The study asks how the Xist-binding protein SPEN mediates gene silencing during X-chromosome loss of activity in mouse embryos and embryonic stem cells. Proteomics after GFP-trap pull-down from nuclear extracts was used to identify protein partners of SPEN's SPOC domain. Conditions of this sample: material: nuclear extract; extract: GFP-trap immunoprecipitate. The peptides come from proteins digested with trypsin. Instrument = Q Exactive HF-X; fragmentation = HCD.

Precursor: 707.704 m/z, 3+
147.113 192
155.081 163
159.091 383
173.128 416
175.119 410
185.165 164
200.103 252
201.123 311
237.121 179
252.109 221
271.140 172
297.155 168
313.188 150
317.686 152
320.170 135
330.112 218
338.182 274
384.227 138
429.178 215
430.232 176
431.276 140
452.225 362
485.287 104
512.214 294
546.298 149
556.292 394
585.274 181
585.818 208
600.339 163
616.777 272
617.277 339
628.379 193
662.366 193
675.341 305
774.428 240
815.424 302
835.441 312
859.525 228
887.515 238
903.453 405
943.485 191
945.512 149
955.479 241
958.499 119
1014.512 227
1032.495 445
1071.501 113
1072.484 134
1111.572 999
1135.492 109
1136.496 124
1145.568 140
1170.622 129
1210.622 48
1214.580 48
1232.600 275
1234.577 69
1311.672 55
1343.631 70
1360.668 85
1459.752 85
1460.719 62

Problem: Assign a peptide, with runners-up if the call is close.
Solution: SLHNPIVQSLEDLEDQKR
Match confidence: 99%

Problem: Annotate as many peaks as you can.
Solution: 175.119 y1, 431.276 y3, 546.298 y4, 675.341 y5, 903.453 y7, 1032.495 y8, 1232.600 y10, 1360.668 y11, 835.441 y14 2+, 201.123 b2, 338.182 b3, 452.225 b4, 662.366 b6, 1343.631 y11-NH3, 320.170 b3-H2O, 173.128 a2

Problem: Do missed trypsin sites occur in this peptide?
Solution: 1 (after K17).

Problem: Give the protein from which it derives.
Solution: Kazrin (Kazn, Q69ZS8), residues 363 to 380.

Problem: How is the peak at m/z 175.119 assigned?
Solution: At m/z 175.119: y1, corresponding to the last residue (R), charge 1+.